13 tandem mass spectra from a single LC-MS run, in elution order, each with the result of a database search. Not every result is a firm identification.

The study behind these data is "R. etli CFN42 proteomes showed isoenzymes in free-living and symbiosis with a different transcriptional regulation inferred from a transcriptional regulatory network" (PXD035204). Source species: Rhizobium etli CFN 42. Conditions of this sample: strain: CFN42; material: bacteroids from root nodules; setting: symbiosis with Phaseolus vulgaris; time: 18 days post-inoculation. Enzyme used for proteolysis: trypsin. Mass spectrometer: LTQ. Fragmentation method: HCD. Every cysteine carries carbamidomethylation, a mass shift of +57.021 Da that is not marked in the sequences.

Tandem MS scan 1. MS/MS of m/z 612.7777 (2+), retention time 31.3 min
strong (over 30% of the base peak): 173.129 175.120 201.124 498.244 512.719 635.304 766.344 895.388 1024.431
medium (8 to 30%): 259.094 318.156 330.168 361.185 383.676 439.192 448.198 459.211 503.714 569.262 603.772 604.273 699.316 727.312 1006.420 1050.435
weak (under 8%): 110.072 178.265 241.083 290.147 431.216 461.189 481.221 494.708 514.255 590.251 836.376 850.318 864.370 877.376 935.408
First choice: SIEEMHHADR
How sure: 0.99
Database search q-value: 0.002
Organism: Rhizobium etli
Neutral mass: 1223.541 Da
Peak assignments: 110.07 -> imm H, 173.13 -> a2, 175.12 -> y1, 201.12 -> b2, 241.08 -> EE-H2O internal, 259.09 -> EE internal, 290.15 -> y2, 318.16 -> y5++, 330.17 -> b3, 361.19 -> y3, 383.68 -> y6++, 431.22 -> a4, 439.19 -> y7-H2O++, 448.20 -> y7++, 459.21 -> b4, 461.19 -> HHAD internal, 481.22 -> y4-NH3, 498.24 -> y4, 503.71 -> y8-H2O++, 512.72 -> y8++, 569.26 -> y9++, 590.25 -> b5, 603.77 -> prec-H2O++, 604.27 -> prec-H2O++ isotope, 635.30 -> y5, 699.32 -> a6, 727.31 -> b6, 766.34 -> y6, 836.38 -> a7, 864.37 -> b7, 877.38 -> y7-H2O, 895.39 -> y7, 935.41 -> b8, 1006.42 -> y8-H2O, 1024.43 -> y8, 1050.44 -> b9

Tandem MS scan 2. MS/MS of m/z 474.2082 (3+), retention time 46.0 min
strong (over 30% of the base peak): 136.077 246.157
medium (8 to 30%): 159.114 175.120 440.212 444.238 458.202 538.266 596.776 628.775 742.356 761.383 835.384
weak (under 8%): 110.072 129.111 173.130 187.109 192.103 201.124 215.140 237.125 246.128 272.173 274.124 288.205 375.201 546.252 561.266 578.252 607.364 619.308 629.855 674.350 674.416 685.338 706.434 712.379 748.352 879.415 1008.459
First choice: YTM(ox)EHGFYAER as its M+1 isotope
How sure: 0.99
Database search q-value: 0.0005
Organism: Rhizobium etli
Neutral mass: 1419.603 Da (M+1 peak)
Peak assignments: 110.07 -> imm H, 136.08 -> imm Y, 175.12 -> y1, 237.13 -> a2, 375.20 -> y3, 440.21 -> y7++, 538.27 -> y4, 546.25 -> y9-CH4SO++, 578.25 -> y9++, 596.78 -> y10-CH4SO++, 628.78 -> y10++, 685.34 -> y5, 742.36 -> y6, 879.42 -> y7, 1008.46 -> y8

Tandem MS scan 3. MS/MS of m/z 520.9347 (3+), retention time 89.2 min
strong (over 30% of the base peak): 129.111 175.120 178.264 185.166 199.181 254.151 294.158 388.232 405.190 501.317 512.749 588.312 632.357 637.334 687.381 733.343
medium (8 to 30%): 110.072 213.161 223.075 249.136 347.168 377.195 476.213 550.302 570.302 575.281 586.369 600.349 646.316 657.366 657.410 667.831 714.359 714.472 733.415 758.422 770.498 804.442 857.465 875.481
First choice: GAHIYATISAVEGDR as its M+1 isotope
How sure: 0.99
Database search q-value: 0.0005
Organism: Rhizobium etli
Neutral mass: 1559.782 Da (M+1 peak)
Peak assignments: 110.07 -> imm H, 175.12 -> y1, 347.17 -> y3, 476.21 -> y4, 575.28 -> y5, 646.32 -> y6, 714.36 -> b7, 733.34 -> y7

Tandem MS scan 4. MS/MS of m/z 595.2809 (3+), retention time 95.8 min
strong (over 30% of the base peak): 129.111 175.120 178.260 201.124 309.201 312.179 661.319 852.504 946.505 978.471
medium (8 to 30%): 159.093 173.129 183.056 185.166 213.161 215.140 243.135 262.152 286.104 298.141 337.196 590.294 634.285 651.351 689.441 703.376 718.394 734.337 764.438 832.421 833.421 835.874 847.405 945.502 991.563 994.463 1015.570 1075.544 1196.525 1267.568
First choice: LSDTVASDFWPHDHR as its M+1 isotope
How sure: 0.99
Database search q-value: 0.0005
Organism: Rhizobium etli
Neutral mass: 1782.821 Da (M+1 peak)
Peak assignments: 159.09 -> imm W, 173.13 -> a2, 175.12 -> y1, 201.12 -> b2, 298.14 -> b3-H2O, 312.18 -> y2, 634.29 -> y10++, 661.32 -> y5, 734.34 -> y12++, 847.41 -> y6, 994.46 -> y7, 1196.53 -> y9, 1267.57 -> y10

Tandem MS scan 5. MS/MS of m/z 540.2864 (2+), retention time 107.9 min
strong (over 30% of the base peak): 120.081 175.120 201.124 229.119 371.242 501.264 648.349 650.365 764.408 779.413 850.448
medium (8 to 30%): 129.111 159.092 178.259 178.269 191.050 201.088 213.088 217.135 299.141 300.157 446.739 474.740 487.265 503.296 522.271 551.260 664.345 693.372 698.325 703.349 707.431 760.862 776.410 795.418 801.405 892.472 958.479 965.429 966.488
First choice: DIAEFAAVSR as its M+1 isotope
How sure: 0.90
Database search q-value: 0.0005
Organism: Rhizobium etli
Neutral mass: 1078.558 Da (M+1 peak)
Peak assignments: 120.08 -> imm F, 175.12 -> y1, 201.12 -> a2, 229.12 -> b2, 300.16 -> b3, 503.30 -> y5, 650.37 -> y6, 779.41 -> y7, 850.45 -> y8

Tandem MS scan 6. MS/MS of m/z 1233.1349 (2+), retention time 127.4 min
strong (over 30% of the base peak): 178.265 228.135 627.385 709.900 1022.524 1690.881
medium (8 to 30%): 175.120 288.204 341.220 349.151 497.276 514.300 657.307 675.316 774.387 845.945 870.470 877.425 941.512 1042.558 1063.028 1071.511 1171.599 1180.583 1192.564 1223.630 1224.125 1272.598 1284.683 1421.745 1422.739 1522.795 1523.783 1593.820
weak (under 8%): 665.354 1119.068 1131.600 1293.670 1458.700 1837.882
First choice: VQLSSCVPATHLETAGADLPIER as its M+1 isotope
How sure: 0.99
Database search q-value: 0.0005
Organism: Rhizobium etli
Neutral mass: 2464.255 Da (M+1 peak)
Peak assignments: 175.12 -> y1, 228.14 -> b2, 341.22 -> b3, 497.28 -> b5-H2O, 514.30 -> y4, 627.39 -> y5, 657.31 -> b6-H2O, 675.32 -> b6, 774.39 -> b7, 845.95 -> y16++, 870.47 -> y8, 941.51 -> y9, 1042.56 -> y10, 1119.07 -> y21++, 1171.60 -> y11, 1180.58 -> b11, 1223.63 -> prec-H2O++, 1224.13 -> prec-NH3++, 1284.68 -> y12, 1293.67 -> b12, 1421.75 -> y13, 1422.74 -> y13 isotope, 1522.80 -> y14, 1593.82 -> y15, 1690.88 -> y16, 1837.88 -> b18

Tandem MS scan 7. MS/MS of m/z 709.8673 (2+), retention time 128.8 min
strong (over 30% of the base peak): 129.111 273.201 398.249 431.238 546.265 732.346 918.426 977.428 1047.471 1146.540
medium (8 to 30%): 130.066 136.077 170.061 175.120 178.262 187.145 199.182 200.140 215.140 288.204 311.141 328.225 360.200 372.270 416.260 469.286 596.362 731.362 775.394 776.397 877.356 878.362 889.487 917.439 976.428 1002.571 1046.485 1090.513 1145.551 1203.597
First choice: TILLVDDDEDLR as its M+2 isotope
How sure: 0.75
Neutral mass: 1417.720 Da (M+2 peak)
Peak assignments: 175.12 -> y1, 187.15 -> a2, 215.14 -> b2, 288.20 -> y2, 328.23 -> b3, 877.36 -> y7, 878.36 -> y7 isotope, 976.43 -> y8, 977.43 -> y8 isotope

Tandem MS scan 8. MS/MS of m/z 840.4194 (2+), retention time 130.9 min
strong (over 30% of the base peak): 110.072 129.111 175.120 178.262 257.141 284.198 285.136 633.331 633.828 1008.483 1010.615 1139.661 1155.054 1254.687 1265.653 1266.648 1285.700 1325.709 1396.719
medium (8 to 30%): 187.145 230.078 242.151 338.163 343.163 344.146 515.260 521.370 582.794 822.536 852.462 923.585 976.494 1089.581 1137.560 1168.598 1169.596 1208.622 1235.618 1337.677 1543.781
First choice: DNIAPPTLN(deam)LDNPER
How sure: 0.45
Neutral mass: 1678.824 Da
Peak assignments: 175.12 -> y1, 230.08 -> b2, 343.16 -> b3, 344.15 -> N(deam)LD internal, 515.26 -> y4, 633.83 -> y11++, 1169.60 -> y10, 1266.65 -> y11, 1337.68 -> y12

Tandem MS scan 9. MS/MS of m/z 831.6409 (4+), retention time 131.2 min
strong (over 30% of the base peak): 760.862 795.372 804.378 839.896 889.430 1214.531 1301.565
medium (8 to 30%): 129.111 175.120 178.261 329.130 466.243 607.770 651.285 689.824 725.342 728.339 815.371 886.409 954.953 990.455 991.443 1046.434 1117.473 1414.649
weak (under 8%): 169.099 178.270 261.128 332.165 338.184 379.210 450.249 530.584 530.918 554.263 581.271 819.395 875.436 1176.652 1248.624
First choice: AVAHAAADAERDEAAASAVMLSPACASFDQYR as its M+1 isotope
How sure: 0.99
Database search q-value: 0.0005
Organism: Rhizobium etli
Neutral mass: 3322.534 Da (M+1 peak)
Peak assignments: 169.10 -> PA internal, 175.12 -> y1, 329.13 -> PAC internal, 332.17 -> MLS internal, 338.18 -> y2, 379.21 -> b4, 450.25 -> b5, 466.24 -> y3, 581.27 -> y4, 607.77 -> y10++, 651.29 -> y11++, 689.82 -> b14++, 725.34 -> b15++, 728.34 -> y5, 760.86 -> b16++, 795.37 -> b17-H2O++, 804.38 -> b17++, 815.37 -> y6, 839.90 -> b18++, 886.41 -> y7, 889.43 -> b19++, 954.95 -> b20++, 1046.43 -> y8, 1117.47 -> y9, 1214.53 -> y10, 1301.57 -> y11, 1414.65 -> y12

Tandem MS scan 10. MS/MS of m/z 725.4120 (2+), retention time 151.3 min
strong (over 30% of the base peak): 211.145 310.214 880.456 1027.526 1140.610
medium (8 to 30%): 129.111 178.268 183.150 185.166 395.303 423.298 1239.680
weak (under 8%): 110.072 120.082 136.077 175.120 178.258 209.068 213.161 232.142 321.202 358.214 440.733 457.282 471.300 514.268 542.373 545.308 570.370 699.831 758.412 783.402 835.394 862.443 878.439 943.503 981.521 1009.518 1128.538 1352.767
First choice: PLVLFPATSVYSR
How sure: 0.99
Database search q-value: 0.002
Organism: Rhizobium etli
Neutral mass: 1448.809 Da
Peak assignments: 120.08 -> imm F, 136.08 -> imm Y, 175.12 -> y1, 183.15 -> a2, 185.17 -> LV-CO internal, 211.15 -> b2, 213.16 -> LV internal, 310.21 -> b3, 358.21 -> LFP internal, 395.30 -> a4, 423.30 -> b4, 440.73 -> y8++, 457.28 -> VLFP internal, 514.27 -> y9++, 542.37 -> a5, 570.37 -> b5, 783.40 -> y7, 862.44 -> y8-H2O, 880.46 -> y8, 1009.52 -> y9-H2O, 1027.53 -> y9, 1140.61 -> y10, 1239.68 -> y11, 1352.77 -> y12

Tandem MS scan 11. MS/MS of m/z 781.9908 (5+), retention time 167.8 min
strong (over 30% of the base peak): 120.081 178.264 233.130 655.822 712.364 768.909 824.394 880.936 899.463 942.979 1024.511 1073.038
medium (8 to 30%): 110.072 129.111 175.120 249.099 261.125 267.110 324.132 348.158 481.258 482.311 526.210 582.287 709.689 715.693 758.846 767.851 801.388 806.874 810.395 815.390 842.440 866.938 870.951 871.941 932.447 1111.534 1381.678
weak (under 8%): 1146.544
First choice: EHGMASAMNGIALHGGLIPYSGGFLIFSDYCRPPIR as its M+1 isotope
How sure: 0.99
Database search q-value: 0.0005
Organism: Rhizobium etli
Neutral mass: 3904.918 Da (M+1 peak)
Peak assignments: 110.07 -> imm H, 120.08 -> imm F, 175.12 -> y1, 233.13 -> PY-CO internal, 249.10 -> b2-H2O, 261.13 -> PY internal, 267.11 -> b2, 324.13 -> b3, 348.16 -> PYS internal, 481.26 -> y7++, 482.31 -> y4, 526.21 -> b5, 582.29 -> y9++, 655.82 -> y10++, 712.36 -> y11++, 715.69 -> y18+++, 758.85 -> b16-H2O++, 767.85 -> b16++, 768.91 -> y12++, 815.39 -> b17-H2O++, 824.39 -> b17++, 842.44 -> y13++, 870.95 -> y14++, 880.94 -> b18++, 899.46 -> y15++, 942.98 -> y16++, 1024.51 -> y17++, 1073.04 -> y18++, 1111.53 -> b23++, 1146.54 -> y9-NH3

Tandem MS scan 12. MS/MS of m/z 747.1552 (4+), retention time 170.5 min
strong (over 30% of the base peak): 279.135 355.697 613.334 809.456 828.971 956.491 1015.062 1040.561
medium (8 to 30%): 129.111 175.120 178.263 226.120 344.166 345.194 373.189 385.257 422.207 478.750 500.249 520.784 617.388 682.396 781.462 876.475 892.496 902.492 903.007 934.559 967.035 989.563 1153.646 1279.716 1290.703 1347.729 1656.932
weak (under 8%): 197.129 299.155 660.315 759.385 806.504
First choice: LRDDIPVM(ox)PGAFPLVGHLPAIVCDLPR as its M+1 isotope
How sure: 0.99
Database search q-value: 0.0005
Organism: Rhizobium etli
Neutral mass: 2984.592 Da (M+1 peak)
Peak assignments: 175.12 -> y1, 197.13 -> PV internal, 226.12 -> PGA internal, 344.17 -> PVM(ox) internal, 355.70 -> b6++, 373.19 -> IVC internal, 385.26 -> y3, 478.75 -> b8++, 500.25 -> b4, 520.78 -> y9++, 613.33 -> b5, 660.32 -> y5, 759.39 -> y6, 781.46 -> a7, 809.46 -> b7, 828.97 -> y15++, 892.50 -> b8-CH4SO, 956.49 -> b8, 1015.06 -> y19++, 1040.56 -> y9, 1153.65 -> y10, 1290.70 -> y11, 1347.73 -> y12, 1656.93 -> y15

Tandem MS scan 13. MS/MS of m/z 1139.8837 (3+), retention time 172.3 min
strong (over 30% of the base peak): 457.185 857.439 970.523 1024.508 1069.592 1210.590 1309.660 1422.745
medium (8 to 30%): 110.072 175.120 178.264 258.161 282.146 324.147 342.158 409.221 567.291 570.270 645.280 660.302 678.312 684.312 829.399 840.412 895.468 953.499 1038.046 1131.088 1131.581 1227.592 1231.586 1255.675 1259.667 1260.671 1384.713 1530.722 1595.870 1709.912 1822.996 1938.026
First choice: WVPTTYGGTPVDEIQELGTAAQCIAIGEHM(ox)R as its M+1 isotope
How sure: 0.60
Neutral mass: 3416.629 Da (M+1 peak)
Peak assignments: 110.07 -> imm H, 175.12 -> y1, 258.16 -> a2, 567.29 -> b5-H2O, 645.28 -> y5, 678.31 -> y12-NH3++, 829.40 -> y7, 1227.59 -> y22++, 1530.72 -> y14